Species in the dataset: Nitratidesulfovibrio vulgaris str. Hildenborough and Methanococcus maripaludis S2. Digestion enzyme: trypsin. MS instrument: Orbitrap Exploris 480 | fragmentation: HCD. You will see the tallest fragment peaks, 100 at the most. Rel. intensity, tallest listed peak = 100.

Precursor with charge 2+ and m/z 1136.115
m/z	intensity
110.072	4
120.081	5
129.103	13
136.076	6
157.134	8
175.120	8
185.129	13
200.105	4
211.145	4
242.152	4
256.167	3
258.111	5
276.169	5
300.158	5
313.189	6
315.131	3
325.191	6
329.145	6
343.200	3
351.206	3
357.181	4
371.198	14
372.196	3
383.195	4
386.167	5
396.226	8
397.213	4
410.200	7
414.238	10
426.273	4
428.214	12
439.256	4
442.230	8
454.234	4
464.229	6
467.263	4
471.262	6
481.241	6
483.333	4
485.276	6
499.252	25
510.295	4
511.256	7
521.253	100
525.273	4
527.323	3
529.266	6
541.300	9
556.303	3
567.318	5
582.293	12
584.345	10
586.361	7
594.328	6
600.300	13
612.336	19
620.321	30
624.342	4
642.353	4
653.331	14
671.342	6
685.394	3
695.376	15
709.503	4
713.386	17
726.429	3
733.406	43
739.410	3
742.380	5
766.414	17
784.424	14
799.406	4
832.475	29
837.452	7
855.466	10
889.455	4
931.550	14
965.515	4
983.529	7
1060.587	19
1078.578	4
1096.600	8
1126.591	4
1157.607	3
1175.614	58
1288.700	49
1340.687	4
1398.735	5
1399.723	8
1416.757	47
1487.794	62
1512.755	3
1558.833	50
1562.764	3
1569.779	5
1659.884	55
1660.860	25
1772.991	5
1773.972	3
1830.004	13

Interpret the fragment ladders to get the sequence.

The precursor appears at m/z 1136.115 with charge 2+; its neutral mass is 2270.215 Da.

y series, reading in from the C-terminus, initial value water plus a proton (19.018):
y1 175.120: +156.102 = R
y2 276.169: +101.049 = T
y4 464.229: +188.060 = a gap that could be G + M, or S + T
y5 521.253: +57.024 = G
y6 620.321: +99.068 = V
y7 733.406: +113.085 = L/I
y8 832.475: +99.069 = V
y9 931.550: +99.075 = V
y10 1060.587: +129.037 = E
y11 1175.614: +115.027 = D
y12 1288.700: +113.086 = L/I
y13 1416.757: +128.057 = Q
y14 1487.794: +71.037 = A
y15 1558.833: +71.039 = A
y16 1659.884: +101.051 = T
y18 1830.004: +170.120 = a gap that could be A + V, or G + L/I
Spacing between the final y ion and MH+: 441.22 = a gap, not read here

Starting from a proton (1.007), the b series reads from the N-terminus:
b2 185.129: +184.122 = a gap that could be A + L/I
b3 256.167: +71.038 = A
b4 371.198: +115.031 = D
b5 442.230: +71.032 = A
b6 499.252: +57.022 = G
b7 612.336: +113.084 = L/I
b8 713.386: +101.050 = T
b9 784.424: +71.038 = A
b10 855.466: +71.042 = A
b11 983.529: +128.063 = Q
b12 1096.600: +113.071 = L/I
b14 1340.687: +244.087 = a gap that could be D + E, or M(+15.99) + P

The steps fix [184.122 Da]ADAGLTAAQLDEVVLVG[188.060 Da]TR, where a mass stands for residues that they leave open. Leu and Ile weigh the same, so both are written L.

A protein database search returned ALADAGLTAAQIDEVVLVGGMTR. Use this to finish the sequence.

The gap of 184.122 is AL, calculated 184.121.
The gap of 188.060 is GM, calculated 188.062.
The peptide's calculated mass is 2270.194 Da.

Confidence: 99%
Interpreted peaks:
a2 157.134
y1 175.120
b2 185.129
int(AQ) 200.105
int(QI) 242.152
b3 256.167
int(ADA) 258.111
y2 276.169
int(LAD) 300.158
int(AQI) 313.189
int(ADAG) 315.131
a4 343.200
int(QID) 357.181
b4 371.198
a5 414.238
int(AQID) 428.214
b5 442.230
y4 464.229
a6 471.262
b6-H2O 481.241
b6 499.252
y5 521.253
a7 584.345
b7-H2O 594.328
b7 612.336
y6 620.321
a8 685.394
b8-H2O 695.376
b8 713.386
y7 733.406
b9-H2O 766.414
b9 784.424
y8 832.475
b10-H2O 837.452
b10 855.466
y9 931.550
b11-H2O 965.515
b11 983.529
y10 1060.587
b12 1096.600
y11-H2O 1157.607
y11 1175.614
y12 1288.700
b14 1340.687
y13-H2O 1398.735
y13-NH3 1399.723
y13 1416.757
y14 1487.794
y15 1558.833
y16 1659.884
y18 1830.004